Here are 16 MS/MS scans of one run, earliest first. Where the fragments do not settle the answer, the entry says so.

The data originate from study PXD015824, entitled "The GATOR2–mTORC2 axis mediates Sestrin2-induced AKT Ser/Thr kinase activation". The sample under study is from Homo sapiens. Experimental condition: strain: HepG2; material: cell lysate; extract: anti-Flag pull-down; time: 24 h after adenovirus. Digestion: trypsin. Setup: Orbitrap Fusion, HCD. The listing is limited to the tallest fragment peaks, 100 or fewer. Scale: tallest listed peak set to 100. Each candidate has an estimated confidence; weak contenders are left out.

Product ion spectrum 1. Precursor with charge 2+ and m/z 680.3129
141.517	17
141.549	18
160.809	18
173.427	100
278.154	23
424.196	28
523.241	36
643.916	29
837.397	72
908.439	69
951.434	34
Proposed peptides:
1. ADAGHAGVSANMMK (fairly high)
Annotated peaks: 278.154 is y2, 523.241 is y4, 837.397 is b10, 908.439 is y9, 951.434 is b11

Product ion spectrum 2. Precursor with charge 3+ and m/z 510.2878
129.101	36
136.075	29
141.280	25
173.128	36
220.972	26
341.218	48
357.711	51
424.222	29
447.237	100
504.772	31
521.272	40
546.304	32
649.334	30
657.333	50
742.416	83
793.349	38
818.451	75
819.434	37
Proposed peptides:
1. KKEEQVIQVWNK (fairly high)
Annotated peaks: 129.101 is b2(2+), 341.218 is QVI internal, 447.237 is y3, 546.304 is y4, 657.333 is y5-NH3, 742.416 is b6

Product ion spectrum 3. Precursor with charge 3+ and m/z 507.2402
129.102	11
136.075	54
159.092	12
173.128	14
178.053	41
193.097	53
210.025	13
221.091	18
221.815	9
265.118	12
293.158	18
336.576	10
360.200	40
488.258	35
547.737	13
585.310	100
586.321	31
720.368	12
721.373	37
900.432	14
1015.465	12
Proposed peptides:
1. GYVWNGGSNPQANR (fairly high)
Annotated peaks: 136.075 is Imm-Y, 159.092 is Imm-W, 193.097 is a2, 221.091 is b2, 293.158 is y5(2+), 360.200 is y3, 488.258 is y4, 585.310 is y5, 900.432 is y9

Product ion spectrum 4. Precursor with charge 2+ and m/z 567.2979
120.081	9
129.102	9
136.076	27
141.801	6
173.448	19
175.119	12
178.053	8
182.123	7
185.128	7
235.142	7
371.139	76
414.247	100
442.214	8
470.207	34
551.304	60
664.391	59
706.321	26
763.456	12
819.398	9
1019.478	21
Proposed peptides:
1. (pyro)-QMQVLHPAAR (high)
Annotated peaks: 175.119 is y1, 371.139 is b3, 414.247 is y4, 442.214 is a4, 470.207 is b4, 551.304 is y5, 664.391 is y6, 763.456 is y7

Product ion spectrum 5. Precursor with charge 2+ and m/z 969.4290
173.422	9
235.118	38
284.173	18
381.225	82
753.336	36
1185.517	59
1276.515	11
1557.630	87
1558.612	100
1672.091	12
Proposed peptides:
1. (pyro)-QLGELC(cam)TERDPC(cam)DPHK (low)
Annotated peaks: 235.118 is PH internal, 284.173 is y2, 381.225 is y3, 753.336 is y6, 1185.517 is b10, 1557.630 is b13

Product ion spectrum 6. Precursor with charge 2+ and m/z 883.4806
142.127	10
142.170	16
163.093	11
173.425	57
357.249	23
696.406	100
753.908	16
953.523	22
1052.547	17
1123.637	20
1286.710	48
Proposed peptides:
1. AAVHTYGIASVPNQPLK (fairly high)
Annotated peaks: 357.249 is y3, 696.406 is y6, 753.908 is y14-H2O(2+), 953.523 is y9, 1052.547 is b11-H2O, 1123.637 is y11, 1286.710 is y12

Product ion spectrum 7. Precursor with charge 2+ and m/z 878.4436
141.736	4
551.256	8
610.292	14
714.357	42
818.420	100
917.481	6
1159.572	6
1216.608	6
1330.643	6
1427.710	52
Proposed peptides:
1. AVGTPGGGGGGAVPGISAMSR (fairly high)
Annotated peaks: 551.256 is y5, 714.357 is y17(2+), 818.420 is y8, 917.481 is y9, 1159.572 is y13, 1216.608 is y14, 1330.643 is y16, 1427.710 is y17

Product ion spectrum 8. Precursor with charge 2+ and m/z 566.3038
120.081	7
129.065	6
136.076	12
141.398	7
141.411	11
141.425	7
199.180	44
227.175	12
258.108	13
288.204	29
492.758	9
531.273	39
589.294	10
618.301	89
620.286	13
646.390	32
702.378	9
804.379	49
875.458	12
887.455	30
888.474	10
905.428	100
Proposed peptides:
1. LITWSPVC(cam)R (high)
Annotated peaks: 199.180 is a2, 227.175 is b2, 531.273 is y4, 618.301 is y5, 804.379 is y6, 905.428 is y7

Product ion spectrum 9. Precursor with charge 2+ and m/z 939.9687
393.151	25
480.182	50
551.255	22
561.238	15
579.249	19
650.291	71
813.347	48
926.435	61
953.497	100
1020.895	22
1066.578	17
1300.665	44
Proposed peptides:
1. (pyro)-QGSHSVAYLPYTASSLSK (fairly high)
Annotated peaks: 393.151 is b4, 480.182 is b5, 551.255 is a6, 561.238 is b6-H2O, 579.249 is b6, 650.291 is b7, 813.347 is b8, 926.435 is b9, 953.497 is y9, 1066.578 is y10, 1300.665 is y12

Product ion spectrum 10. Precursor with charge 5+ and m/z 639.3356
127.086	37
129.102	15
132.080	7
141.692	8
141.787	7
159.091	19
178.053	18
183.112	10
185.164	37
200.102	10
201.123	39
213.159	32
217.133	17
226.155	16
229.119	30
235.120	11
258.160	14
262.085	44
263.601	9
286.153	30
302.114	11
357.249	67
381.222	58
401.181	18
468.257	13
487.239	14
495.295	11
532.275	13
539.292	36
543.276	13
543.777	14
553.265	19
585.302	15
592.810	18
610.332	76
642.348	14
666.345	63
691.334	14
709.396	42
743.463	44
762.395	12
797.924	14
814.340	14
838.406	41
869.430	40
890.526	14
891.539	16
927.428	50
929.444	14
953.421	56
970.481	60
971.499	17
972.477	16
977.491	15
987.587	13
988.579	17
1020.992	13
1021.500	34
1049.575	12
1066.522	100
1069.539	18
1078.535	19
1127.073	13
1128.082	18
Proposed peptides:
1. VWDLAQQVVLSSYRAHAAQVTC(cam)VAASPHK (high)
Annotated peaks: 129.102 is y1-H2O, 159.091 is Imm-W, 258.160 is a2, 286.153 is b2, 381.222 is y3, 401.181 is b3, 468.257 is y4, 539.292 is y5, 585.302 is b5, 610.332 is y6, 642.348 is b17(3+), 709.396 is y7, 869.430 is y8, 970.481 is y9, 977.491 is y18(2+), 1020.992 is y19(2+), 1069.539 is y10, 1127.073 is y21(2+)

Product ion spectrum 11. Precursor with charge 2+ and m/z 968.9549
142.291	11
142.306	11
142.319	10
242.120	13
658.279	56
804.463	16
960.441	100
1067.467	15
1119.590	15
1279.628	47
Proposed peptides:
1. REQEDC(cam)WENFVVLGR (low)
Annotated peaks: 658.279 is b5, 804.463 is y7, 960.441 is parent-NH3(2+), 1119.590 is y9, 1279.628 is y10

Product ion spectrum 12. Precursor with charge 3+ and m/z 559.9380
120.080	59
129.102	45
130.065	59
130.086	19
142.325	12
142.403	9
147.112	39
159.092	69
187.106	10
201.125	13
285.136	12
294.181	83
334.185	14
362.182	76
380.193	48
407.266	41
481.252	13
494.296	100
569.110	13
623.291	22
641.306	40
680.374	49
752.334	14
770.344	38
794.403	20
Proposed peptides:
1. ELHFNENNWSLFK (high)
Annotated peaks: 120.080 is Imm-F, 129.102 is y1-H2O, 130.086 is y1-NH3, 147.112 is y1, 159.092 is Imm-W, 201.125 is SL internal, 285.136 is HF internal, 294.181 is y2, 362.182 is b3-H2O, 380.193 is b3, 407.266 is y3, 494.296 is y4, 623.291 is b5-H2O, 641.306 is b5, 680.374 is y5, 752.334 is b6-H2O, 770.344 is b6

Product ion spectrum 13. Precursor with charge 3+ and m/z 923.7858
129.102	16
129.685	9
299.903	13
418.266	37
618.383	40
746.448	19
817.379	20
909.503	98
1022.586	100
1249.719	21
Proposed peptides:
1. LKEEDMAM(ox)NAQQDNILYQTVTGLK (fairly high)
Annotated peaks: 129.102 is y1-H2O, 418.266 is y4, 618.383 is y6, 746.448 is y7, 817.379 is b7, 909.503 is y8, 1022.586 is y9, 1249.719 is y11

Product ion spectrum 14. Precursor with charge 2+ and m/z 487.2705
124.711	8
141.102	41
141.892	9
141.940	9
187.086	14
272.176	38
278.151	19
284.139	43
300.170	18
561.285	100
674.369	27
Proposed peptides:
1. LWIPWMK (fairly high)
Annotated peaks: 272.176 is a2, 278.151 is y2, 284.139 is PW internal, 300.170 is b2, 561.285 is y4, 674.369 is y5

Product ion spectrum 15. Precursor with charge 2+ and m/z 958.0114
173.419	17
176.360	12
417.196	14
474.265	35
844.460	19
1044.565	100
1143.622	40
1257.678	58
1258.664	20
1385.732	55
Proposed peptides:
1. SLDTLQNVSLQLEGLER (fairly high)
Annotated peaks: 417.196 is b4, 474.265 is y4, 1044.565 is y9, 1143.622 is y10, 1257.678 is y11, 1385.732 is y12

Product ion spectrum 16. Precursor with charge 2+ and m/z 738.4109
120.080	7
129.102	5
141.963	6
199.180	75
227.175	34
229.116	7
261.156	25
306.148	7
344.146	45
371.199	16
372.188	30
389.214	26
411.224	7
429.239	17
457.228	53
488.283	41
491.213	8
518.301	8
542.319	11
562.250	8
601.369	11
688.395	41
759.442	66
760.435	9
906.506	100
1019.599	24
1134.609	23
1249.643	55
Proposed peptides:
1. ILDDIFASLVQNK (high)
Annotated peaks: 120.080 is Imm-F, 129.102 is y1-H2O, 199.180 is a2, 227.175 is b2, 229.116 is LD internal, 261.156 is y2, 306.148 is FAS internal, 344.146 is LDD internal, 372.188 is y3-NH3, 389.214 is y3, 457.228 is b4, 488.283 is y4, 491.213 is DDIF internal, 601.369 is y5, 688.395 is y6, 759.442 is y7, 906.506 is y8, 1019.599 is y9, 1134.609 is y10, 1249.643 is y11